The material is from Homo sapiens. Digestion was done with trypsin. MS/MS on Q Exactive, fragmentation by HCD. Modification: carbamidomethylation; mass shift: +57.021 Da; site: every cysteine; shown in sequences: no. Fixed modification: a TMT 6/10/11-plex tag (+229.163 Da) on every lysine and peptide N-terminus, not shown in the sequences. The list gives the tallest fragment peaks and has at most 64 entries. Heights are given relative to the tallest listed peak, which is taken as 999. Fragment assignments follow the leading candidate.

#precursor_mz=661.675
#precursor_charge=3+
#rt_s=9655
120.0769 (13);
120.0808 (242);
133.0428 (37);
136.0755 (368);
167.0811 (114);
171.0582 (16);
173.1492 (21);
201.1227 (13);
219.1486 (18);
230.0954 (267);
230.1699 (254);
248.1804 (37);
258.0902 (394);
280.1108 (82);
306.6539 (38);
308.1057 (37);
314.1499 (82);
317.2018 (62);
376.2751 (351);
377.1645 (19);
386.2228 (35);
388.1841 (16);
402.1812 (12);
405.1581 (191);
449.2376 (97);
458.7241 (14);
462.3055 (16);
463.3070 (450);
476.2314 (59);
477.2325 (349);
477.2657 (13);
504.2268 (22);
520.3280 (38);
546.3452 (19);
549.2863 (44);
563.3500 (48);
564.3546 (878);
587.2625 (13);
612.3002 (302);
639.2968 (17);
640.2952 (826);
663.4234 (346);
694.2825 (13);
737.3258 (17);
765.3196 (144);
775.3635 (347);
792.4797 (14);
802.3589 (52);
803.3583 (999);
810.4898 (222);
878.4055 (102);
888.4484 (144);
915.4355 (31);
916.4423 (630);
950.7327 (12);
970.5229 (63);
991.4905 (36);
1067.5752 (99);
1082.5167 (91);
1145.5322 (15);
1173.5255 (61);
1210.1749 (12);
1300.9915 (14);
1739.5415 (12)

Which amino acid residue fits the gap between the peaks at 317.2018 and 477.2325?
With a residue mass of 160.0306, cysteine (C) with carbamidomethylation matches the gap of 160.0307.

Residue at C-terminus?
Lysine, written K.

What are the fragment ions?
* 120.0808 = Imm-F
* 133.0428 = Imm-C(cam)
* 136.0755 = Imm-Y
* 201.1227 = int VT
* 230.0954 = int PC-CO
* 230.1699 = intact tag
* 258.0902 = int PC
* 280.1108 = int CF-CO
* 308.1057 = int CF
* 317.2018 = b1+
* 376.2751 = y1+
* 405.1581 = int PCF
* 449.2376 = a2+
* 463.3070 = y2+
* 477.2325 = b2+
* 504.2268 = int PCFV
* 546.3452 = y3-H2O+
* 564.3546 = y3+
* 612.3002 = a3+
* 640.2952 = b3+
* 663.4234 = y4+
* 775.3635 = a4+
* 792.4797 = y5-H2O+
* 803.3583 = b4+
* 810.4898 = y5+
* 888.4484 = a5+
* 916.4423 = b5+
* 970.5229 = y6+
* 1067.5752 = y7+
* 1145.5322 = a7+
* 1173.5255 = b7+

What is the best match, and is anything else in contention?
SCYYLPCFVTSK
Probability correct: 0.99

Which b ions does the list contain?
b1, b2, b3, b4, b5 and b7.

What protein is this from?
Metalloproteinase inhibitor 3 (TIMP3, P35625), residues 149 to 160.